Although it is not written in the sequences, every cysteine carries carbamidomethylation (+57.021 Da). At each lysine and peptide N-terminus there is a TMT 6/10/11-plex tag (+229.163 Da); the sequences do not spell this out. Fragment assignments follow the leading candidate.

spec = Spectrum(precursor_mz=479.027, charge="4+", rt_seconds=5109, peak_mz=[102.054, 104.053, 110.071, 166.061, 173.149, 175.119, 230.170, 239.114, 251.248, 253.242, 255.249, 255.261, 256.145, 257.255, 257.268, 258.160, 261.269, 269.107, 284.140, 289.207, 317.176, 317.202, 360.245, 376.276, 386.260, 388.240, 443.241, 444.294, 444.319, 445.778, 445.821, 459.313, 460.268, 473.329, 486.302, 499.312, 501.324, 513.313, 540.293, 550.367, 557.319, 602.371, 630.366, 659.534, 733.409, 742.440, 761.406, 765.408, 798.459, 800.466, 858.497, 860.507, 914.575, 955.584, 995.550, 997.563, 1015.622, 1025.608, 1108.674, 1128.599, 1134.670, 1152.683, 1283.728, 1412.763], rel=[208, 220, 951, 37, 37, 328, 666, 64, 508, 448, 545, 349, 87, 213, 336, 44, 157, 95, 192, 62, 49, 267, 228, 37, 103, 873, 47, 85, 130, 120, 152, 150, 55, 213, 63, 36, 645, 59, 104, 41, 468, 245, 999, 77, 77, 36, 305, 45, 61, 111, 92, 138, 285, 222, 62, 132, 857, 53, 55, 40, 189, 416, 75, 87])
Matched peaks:
102.054 → Imm-E
104.053 → Imm-M
110.071 → Imm-H
175.119 → y1
230.170 → whole tag
239.114 → internal HT
256.145 → internal PW-CO
269.107 → internal MH
284.140 → internal PW
289.207 → a1
317.202 → b1
360.245 → a2
388.240 → b2
443.241 → y3-NH3
459.313 → internal TK
460.268 → y3
473.329 → a3
499.312 → y6-H2O++
501.324 → b3
540.293 → y4-NH3
557.319 → y4
602.371 → a4
630.366 → b4
733.409 → a5
742.440 → internal TKPW
761.406 → b5
914.575 → y5
1015.622 → y6
1134.670 → y7-H2O
1152.683 → y7
1283.728 → y8
1412.763 → y9
Best candidate: SALEMHTKPWVR
Est. probability: 99%
Modifications: only the fixed ones
Elemental formula: C81[13C]8H143N21[15N]2O21S
Theoretical neutral mass: 1912.0759 Da
Bonds covered: 10 of 11
Precursor neutral mass: 1912.079 Da

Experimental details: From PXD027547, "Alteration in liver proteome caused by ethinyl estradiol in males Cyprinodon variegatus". Sample from Cyprinodon variegatus. For digestion, trypsin was used. Analysis was carried out on LTQ Orbitrap Elite.